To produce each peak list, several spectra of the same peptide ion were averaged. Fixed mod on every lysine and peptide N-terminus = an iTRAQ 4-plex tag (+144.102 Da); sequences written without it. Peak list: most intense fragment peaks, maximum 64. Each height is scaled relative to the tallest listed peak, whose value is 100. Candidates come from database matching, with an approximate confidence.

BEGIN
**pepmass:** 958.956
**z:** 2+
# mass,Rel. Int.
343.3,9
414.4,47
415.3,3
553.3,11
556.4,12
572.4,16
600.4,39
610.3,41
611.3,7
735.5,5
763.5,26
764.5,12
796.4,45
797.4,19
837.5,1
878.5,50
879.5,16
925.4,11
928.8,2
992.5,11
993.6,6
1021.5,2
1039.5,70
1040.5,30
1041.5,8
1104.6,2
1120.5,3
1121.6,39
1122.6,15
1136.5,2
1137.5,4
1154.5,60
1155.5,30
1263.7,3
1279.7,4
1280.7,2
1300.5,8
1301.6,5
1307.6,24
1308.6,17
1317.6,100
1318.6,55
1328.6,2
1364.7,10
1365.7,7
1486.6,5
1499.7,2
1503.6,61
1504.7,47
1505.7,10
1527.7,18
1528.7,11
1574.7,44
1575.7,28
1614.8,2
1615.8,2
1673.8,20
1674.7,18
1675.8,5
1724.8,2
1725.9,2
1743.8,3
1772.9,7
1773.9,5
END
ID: VVAWYDNEWGYSQR (0.99)
Modified residues: only the fixed ones | Calculated monoisotopic mass: 1915.8975 Da | Intensity explained: 94% | Bonds covered: 12 of 13 | Protein: Glyceraldehyde-3-phosphate dehydrogenase GAPB, chloroplastic (GAPB, P25857) | Residues: 393-406 | Taxon: Arabidopsis thaliana | Residues the ladder does not order: Q13-R14
Labelled peaks: y10+ 1317.6; y8+ 1039.5; y11+ 1503.6; y9+ 1154.5; y10+ isotope 1318.6; b6+ 878.5; b3+ 414.4; y11+ isotope 1504.7; y6+ 796.4; y12+ 1574.7; y5+ 610.3; b8+ 1121.6; b4+ 600.4; y9+ isotope 1155.5; y8+ isotope 1040.5; y12+ isotope 1575.7; b5+ 763.5; b9+ 1307.6; y13+ 1673.8; y6+ isotope 797.4; b11+ 1527.7; y13+ isotope 1674.7; b9+ isotope 1308.6; a4+ 572.4; b6+ isotope 879.5; b8+ isotope 1122.6; b5+ isotope 764.5; b11+ isotope 1528.7; y7+ 925.4; b7+ 992.5; y4+ 553.3; b10+ 1364.7; b2+ 343.3; y10-NH3+ 1300.5; y5+ isotope 611.3; b10+ isotope 1365.7; b7+ isotope 993.6; y10-NH3+ isotope 1301.6; y11-NH3+ 1486.6; a5+ 735.5; a9+ 1279.7; y9-NH3+ 1137.5; b3+ isotope 415.3; y8-H2O+ 1021.5; b12+ 1614.8; b13-H2O+ 1724.8; b8-NH3+ 1104.6; y9-H2O+ 1136.5; b12+ isotope 1615.8; a11+ 1499.7

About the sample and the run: In terms of species, the sample is from Arabidopsis thaliana. Ions fragmented via CID. MS2 resolution: low (0.5 m/z tolerance).